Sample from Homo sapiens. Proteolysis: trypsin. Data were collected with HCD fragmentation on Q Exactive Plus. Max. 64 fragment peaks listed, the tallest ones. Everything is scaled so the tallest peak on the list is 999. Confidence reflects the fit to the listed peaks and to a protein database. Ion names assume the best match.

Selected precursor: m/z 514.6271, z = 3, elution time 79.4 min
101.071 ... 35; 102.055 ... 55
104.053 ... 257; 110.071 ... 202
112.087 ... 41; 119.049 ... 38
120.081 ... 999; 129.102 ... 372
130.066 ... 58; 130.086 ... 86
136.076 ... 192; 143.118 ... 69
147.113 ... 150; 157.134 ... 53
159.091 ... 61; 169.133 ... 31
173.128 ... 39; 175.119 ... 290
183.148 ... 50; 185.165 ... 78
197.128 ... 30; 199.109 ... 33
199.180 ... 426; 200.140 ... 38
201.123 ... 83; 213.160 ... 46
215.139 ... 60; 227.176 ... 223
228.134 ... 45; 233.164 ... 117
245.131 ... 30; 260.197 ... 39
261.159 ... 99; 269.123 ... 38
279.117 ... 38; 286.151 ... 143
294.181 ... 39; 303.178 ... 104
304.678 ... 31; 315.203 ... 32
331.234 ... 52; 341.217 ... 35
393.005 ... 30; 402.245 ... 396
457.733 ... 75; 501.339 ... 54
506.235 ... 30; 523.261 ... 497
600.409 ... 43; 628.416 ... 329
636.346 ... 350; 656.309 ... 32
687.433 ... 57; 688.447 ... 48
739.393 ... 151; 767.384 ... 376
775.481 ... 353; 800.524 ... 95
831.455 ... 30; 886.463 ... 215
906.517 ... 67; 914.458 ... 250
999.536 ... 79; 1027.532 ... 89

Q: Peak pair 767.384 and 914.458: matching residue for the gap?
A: It works out to 147.074, which fits phenylalanine (F) (residue mass 147.068).

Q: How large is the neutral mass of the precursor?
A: From (m/z − 1.00728) × 3 we get 1540.859 Da.

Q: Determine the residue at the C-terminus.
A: R, that is, arginine.

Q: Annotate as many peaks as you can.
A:
175.119: y1 +R
303.178: y2 +Q
402.245: y3 +V
628.416: y5 +LL
775.481: y6 +F
906.517: y7 +M
523.261: b5
636.346: b6 +I
767.384: b7 +M
914.458: b8 +F
457.733: b8^2+
1027.532: b9 +L
286.151: y2-NH3
506.235: b5-NH3
739.393: a7
886.463: a8
185.165: internal-LV-CO
199.180: internal-LL-CO
200.140: internal-VQ-CO
213.160: internal-LV
227.176: internal-LL
228.134: internal-VQ
233.164: internal-FL-CO
245.131: internal-IM
261.159: internal-FL
279.117: internal-MF
341.217: internal-LVQ
101.071: Imm-Q
104.053: Imm-M
112.087: Imm-R-NH3
120.081: Imm-F

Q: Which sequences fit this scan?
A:
1. RPPGDIMFLLVQR	secure

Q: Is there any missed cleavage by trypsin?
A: None present.

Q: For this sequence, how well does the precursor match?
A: With a calculated m/z of 514.6255, the error comes to +3.0 ppm.